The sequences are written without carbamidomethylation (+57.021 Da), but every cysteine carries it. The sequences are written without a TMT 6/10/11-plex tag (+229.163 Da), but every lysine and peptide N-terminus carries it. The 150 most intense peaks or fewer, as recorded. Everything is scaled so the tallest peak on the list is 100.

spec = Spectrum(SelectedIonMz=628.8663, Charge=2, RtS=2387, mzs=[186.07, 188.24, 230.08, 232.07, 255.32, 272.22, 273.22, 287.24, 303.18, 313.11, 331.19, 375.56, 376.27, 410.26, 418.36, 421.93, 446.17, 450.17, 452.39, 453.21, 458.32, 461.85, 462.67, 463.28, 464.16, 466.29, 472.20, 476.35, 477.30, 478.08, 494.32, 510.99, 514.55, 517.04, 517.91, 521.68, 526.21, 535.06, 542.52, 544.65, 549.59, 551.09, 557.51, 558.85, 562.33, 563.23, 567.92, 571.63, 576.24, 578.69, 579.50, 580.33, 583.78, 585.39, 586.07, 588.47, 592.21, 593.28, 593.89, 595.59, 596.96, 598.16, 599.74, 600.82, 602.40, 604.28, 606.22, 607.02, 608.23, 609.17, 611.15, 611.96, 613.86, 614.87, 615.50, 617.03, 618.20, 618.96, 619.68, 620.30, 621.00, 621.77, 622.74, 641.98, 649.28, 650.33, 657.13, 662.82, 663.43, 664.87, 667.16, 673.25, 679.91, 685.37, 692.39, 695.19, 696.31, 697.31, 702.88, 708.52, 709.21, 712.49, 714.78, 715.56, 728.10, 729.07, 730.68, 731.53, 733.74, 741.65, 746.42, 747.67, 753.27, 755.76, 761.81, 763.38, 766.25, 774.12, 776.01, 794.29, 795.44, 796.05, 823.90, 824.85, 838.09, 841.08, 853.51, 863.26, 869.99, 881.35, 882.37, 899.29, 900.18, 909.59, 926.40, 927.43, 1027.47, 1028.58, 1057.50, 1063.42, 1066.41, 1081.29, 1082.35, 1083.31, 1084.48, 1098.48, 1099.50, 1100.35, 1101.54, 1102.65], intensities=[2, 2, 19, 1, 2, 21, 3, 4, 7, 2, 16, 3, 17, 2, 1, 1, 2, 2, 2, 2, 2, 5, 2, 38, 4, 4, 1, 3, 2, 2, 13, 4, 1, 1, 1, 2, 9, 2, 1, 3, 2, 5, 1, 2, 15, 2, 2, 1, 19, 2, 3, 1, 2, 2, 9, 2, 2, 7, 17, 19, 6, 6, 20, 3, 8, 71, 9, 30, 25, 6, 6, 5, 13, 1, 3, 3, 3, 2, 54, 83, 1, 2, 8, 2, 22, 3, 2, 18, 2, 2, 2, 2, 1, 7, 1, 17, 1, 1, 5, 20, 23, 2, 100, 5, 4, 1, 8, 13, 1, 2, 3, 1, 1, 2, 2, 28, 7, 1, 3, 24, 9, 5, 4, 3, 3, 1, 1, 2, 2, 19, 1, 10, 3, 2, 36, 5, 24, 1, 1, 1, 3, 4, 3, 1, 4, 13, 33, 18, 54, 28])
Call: TYNSVSK (very high, 99%)
Modifications: only the fixed ones
Elemental formula: C50[13C]8H95N11[15N]2O17
Calculated monoisotopic mass: 1255.7178 Da
Precursor error: +0.2 ppm
Intensity explained: 28%
Bond coverage: 6 of 6
Protein: Gamma-aminobutyric acid receptor subunit alpha-3 (Gabra3, P26049)
Taxon: Mus musculus
Precursor neutral mass: 1255.718 Da
Fragment ions: [(303.18, "a1"), (331.19, "b1"), (376.27, "y1"), (463.28, "y2"), (464.16, "y2 isotope"), (466.29, "a2"), (494.32, "b2"), (562.33, "y3"), (563.23, "y3 isotope"), (608.23, "b3"), (609.17, "b3 isotope"), (619.68, "prec-H2O^2"), (649.28, "y4"), (650.33, "y4 isotope"), (695.19, "b4"), (696.31, "b4 isotope"), (746.42, "y5-NH3"), (763.38, "y5"), (794.29, "b5"), (795.44, "b5 isotope"), (881.35, "b6"), (882.37, "b6 isotope"), (926.40, "y6"), (927.43, "y6 isotope")]

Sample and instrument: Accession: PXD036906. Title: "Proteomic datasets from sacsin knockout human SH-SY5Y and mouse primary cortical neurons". The biological material was derived from Mus musculus. The digestion used trypsin. Fragmented by CID. Low-resolution MS/MS; allow 0.5 m/z on fragment masses.